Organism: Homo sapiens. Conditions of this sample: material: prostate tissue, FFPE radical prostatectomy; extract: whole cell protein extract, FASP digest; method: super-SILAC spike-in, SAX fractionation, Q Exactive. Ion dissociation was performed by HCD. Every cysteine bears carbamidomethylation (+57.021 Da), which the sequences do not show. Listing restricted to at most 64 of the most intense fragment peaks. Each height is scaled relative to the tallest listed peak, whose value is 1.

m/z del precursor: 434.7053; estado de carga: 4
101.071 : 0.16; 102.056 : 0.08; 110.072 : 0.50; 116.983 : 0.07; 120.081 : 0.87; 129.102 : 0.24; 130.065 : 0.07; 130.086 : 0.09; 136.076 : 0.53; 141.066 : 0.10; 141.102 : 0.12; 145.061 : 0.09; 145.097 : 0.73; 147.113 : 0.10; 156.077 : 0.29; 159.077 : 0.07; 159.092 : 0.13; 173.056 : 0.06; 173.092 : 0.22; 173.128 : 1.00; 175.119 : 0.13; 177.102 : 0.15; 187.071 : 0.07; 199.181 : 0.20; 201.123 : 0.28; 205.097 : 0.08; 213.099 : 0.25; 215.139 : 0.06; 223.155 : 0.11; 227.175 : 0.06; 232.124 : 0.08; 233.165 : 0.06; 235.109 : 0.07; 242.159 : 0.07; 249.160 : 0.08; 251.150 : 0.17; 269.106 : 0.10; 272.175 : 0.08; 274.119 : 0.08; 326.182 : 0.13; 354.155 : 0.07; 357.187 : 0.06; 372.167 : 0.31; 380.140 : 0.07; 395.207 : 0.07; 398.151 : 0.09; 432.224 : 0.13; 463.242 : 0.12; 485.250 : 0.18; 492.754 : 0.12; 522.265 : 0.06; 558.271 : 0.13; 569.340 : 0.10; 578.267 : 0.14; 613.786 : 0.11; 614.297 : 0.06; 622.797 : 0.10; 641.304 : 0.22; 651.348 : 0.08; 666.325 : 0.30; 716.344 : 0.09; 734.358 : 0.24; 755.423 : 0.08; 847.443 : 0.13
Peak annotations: 156.077 y1+ | 213.099 y2+ | 326.182 y3+ | 463.242 y4+ | 232.124 y4++ | 578.267 y5+ | 734.358 y7+ | 847.443 y8+ | 492.754 y9++ | 558.271 y10++ | 622.797 y11++ | 173.092 b2+ | 613.786 y11-H2O++ | 145.097 a2+ | 380.140 internal-EMH-H2O | 398.151 internal-EMH | 102.056 imm. E | 110.072 imm. H | 120.081 imm. F
Proposed peptide: TADGFEMHIGVN(deam)HLGH, probability 99%
Modifications: deamidation on N12
Intensity explained: 40%
Protein match: Retinol dehydrogenase 11 (RDH11, Q8TC12)
Residues: 138-153
Protein's organism: Homo sapiens